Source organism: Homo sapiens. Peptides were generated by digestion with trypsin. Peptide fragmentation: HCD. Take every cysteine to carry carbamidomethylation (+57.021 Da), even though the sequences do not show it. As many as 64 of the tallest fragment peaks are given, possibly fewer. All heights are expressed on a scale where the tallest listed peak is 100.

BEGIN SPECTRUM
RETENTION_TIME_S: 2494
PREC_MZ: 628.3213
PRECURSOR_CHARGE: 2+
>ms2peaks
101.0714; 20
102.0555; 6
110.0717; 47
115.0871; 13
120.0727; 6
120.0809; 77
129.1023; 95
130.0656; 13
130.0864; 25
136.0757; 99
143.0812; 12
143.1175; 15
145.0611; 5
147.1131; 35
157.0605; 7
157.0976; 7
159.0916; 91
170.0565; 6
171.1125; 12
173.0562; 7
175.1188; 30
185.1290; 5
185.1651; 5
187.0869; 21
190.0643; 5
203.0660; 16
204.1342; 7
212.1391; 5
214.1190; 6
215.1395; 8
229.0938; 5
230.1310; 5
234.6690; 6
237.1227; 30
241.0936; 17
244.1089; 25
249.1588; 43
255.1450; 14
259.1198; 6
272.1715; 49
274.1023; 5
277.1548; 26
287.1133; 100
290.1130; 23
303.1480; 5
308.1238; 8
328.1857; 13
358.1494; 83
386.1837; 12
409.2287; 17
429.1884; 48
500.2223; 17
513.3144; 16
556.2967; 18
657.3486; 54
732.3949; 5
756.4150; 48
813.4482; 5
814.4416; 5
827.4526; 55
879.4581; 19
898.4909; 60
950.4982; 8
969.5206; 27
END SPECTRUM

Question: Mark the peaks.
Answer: b2+ at 287.1133 | imm W at 159.0916 | b3+ at 358.1494 | imm F at 120.0809 | y8+ at 898.4909 | y7+ at 827.4526 | y5+ at 657.3486 | y2+ at 272.1715 | b4+ at 429.1884 | y6+ at 756.4150 | imm H at 110.0717 | y1+ at 175.1188 | y9+ at 969.5206 | y4+ at 556.2967 | b5+ at 500.2223 | y3+ at 409.2287 | internal-AV-CO at 143.1175 | y2-NH3+ at 255.1450 | internal-AA-CO at 115.0871 | internal-AA at 143.0812 | internal-TFH at 386.1837 | internal-AV at 171.1125 | internal-AAA at 214.1190 | a2+ at 259.1198

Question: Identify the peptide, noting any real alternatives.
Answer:
1. (+43.01)-GWAAAVTFHPR - 0.99

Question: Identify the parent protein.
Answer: Phosphoribosylformylglycinamidine synthase (PFAS, O15067), residues 1128 to 1138.

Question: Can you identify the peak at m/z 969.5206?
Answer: The identity of the m/z 969.5206 peak is y9+: the last 9 residues (AAAVTFHPR), charge 1+.